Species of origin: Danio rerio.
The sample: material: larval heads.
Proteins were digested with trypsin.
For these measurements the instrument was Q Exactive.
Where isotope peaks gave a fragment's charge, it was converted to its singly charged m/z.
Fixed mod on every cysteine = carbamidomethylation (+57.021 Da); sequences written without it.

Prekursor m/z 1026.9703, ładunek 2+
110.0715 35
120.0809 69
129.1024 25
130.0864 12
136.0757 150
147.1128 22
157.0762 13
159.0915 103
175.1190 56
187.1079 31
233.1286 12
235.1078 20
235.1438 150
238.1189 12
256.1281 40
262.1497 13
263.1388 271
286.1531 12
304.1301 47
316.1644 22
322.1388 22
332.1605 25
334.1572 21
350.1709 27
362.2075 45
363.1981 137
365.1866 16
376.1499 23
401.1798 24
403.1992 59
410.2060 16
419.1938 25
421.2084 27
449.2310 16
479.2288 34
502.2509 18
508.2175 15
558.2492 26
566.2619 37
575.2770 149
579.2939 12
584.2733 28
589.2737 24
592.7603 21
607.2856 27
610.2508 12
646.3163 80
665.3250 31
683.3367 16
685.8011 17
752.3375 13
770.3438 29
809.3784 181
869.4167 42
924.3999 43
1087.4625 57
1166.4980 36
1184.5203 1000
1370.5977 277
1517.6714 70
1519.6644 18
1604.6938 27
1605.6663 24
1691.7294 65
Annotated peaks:
175.12 → y1
262.15 → y2
363.20 → y3
575.28 → y5
646.32 → y6
809.38 → y7
924.40 → y8
1087.46 → y9
1184.52 → y10
592.76 → y10 2+
1370.60 → y11
685.80 → y11 2+
1517.67 → y12
1604.69 → y13
1691.73 → y14
263.14 → b2
362.21 → b3
449.23 → b4
683.34 → b6
869.42 → b7
558.25 → y5-NH3
1166.50 → y10-H2O
665.33 → b6-H2O
235.14 → a2
187.11 → internal VS
235.11 → internal SF
304.13 → internal SSF-H2O
322.14 → internal SSF
332.16 → internal YAP
350.17 → internal YVS
376.15 → internal PYD
421.21 → internal VSSF
508.22 → internal SSFW
610.25 → internal PYDYA
120.08 → imm F
136.08 → imm Y
159.09 → imm W
Possible sequences:
1. VYVSSFWPYDYAPDTSR	near certain, 99%
Formula: C97H129N21O29
Monoisotopic mass: 2051.9265 Da
Precursor mass error: -0.2 ppm
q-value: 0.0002
Source protein: Sarcalumenin (srl, A0AUR2)
Protein positions: 297-313
Species: Danio rerio
Residues the ladder does not order: V1-Y2, P13-D14